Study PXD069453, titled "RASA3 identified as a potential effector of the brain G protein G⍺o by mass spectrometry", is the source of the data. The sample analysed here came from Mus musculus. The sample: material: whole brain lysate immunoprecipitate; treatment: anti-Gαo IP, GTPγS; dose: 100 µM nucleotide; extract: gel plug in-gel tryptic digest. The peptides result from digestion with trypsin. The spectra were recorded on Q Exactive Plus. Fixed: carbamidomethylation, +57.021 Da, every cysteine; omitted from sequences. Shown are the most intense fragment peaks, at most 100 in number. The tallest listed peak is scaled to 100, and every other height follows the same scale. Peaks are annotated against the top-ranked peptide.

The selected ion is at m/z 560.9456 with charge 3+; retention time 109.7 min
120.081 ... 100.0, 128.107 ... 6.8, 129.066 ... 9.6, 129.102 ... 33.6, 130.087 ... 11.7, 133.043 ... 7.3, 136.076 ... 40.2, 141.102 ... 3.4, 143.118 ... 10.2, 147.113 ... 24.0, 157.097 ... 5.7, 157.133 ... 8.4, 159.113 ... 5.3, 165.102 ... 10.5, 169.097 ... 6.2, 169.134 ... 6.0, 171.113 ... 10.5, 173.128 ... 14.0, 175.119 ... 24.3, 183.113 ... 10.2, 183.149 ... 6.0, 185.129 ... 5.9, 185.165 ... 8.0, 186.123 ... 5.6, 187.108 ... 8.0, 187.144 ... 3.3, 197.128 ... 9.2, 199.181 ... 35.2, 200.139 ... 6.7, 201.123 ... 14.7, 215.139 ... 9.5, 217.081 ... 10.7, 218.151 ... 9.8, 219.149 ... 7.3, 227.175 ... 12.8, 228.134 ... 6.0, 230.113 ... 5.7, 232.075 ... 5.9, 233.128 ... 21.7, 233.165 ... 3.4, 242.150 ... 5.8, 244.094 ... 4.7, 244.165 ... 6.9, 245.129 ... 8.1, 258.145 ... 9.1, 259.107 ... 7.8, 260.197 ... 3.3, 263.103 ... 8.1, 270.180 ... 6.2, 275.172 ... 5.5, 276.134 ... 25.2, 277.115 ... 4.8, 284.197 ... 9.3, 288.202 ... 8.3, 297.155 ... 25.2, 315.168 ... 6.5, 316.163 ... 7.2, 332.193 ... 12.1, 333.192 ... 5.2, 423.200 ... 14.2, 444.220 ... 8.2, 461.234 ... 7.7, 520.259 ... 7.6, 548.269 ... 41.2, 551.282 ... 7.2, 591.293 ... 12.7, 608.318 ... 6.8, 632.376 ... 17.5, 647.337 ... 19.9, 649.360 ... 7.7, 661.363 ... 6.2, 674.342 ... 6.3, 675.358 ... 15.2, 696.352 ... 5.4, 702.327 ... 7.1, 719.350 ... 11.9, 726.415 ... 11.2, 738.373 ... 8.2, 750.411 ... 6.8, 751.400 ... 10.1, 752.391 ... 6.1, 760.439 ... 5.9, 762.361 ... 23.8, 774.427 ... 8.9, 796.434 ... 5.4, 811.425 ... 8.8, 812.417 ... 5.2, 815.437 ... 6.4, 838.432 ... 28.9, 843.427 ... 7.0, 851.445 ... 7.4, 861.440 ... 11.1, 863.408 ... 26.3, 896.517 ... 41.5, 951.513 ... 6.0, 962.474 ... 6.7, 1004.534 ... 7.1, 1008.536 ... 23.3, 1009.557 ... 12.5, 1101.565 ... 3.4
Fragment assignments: 120.081 = Imm-F, 129.102 = y1-H2O+, 130.087 = y1-NH3+, 147.113 = y1+, 200.139 = y2-H2O+, 201.123 = y2-NH3+, 218.151 = y2+, 259.107 = b2-NH3+, 276.134 = b2+, 297.155 = int PAQ, 315.168 = y3-NH3+, 316.163 = int FPA, 332.193 = y3+, 423.200 = b3+, 461.234 = y4+, 520.259 = b4+, 548.269 = y5+, 591.293 = b5+, 647.337 = y6+, 702.327 = b6-NH3+, 719.350 = b6+, 762.361 = y7+, 863.408 = y8+, 962.474 = y9+
Candidate: FQFPAQVTDVSENAK
Confidence: 99%
Modified residues: none; Elemental formula: C75H113N19O25; Theoretical neutral mass: 1679.8155 Da; Share of listed intensity explained: 39%; Backbone bonds with an ion: 13 of 14; Protein: Serine/threonine-protein kinase MRCK alpha (Cdc42bpa, Q3UU96); Protein positions: 301-315; Organism: Mus musculus; Precursor neutral mass: 1679.815 Da; Order not fixed by the main ion series: F1-Q2